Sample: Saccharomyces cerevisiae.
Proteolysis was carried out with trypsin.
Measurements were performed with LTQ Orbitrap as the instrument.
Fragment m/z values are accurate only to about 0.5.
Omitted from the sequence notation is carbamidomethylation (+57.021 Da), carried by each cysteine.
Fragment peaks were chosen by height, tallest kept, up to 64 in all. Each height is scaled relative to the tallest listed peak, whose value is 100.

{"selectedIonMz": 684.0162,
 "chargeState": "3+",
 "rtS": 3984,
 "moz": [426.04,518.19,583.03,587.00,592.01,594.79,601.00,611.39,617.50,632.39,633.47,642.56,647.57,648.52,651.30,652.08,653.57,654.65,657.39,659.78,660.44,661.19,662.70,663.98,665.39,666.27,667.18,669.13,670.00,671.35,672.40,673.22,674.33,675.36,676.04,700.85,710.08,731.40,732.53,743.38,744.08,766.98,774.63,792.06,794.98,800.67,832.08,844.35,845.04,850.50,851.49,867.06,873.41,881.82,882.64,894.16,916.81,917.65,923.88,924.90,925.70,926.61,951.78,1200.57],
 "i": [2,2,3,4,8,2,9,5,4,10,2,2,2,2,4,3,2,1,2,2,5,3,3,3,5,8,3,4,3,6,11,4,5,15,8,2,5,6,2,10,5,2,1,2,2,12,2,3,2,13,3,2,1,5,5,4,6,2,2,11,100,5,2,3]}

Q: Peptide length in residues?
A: A total of 19 residues.

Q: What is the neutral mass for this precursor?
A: A neutral mass of 2049.027 Da follows from (m/z − 1.00728) × 3.

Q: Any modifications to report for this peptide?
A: Yes. Modification list: a heavy SILAC label on K19.

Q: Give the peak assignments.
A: 850.50 y8 | 743.38 y14^2+ | 800.67 y15^2+ +N | 925.70 y17^2+ +SY | 1200.57 b11 | 601.00 b11^2+ | 657.39 b12^2+ +L | 731.40 b7-18 | 732.53 b7-18 isotope | 851.49 y8 isotope

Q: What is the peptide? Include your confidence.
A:
  SISYNPSQHSVLVNEANGK(+6)	very strong

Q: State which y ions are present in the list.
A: y8, y14, y15 and y17.

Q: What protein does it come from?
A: Coatomer subunit alpha (COP1, P53622), residues 375 to 393.

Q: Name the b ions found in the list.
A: b11 and b12.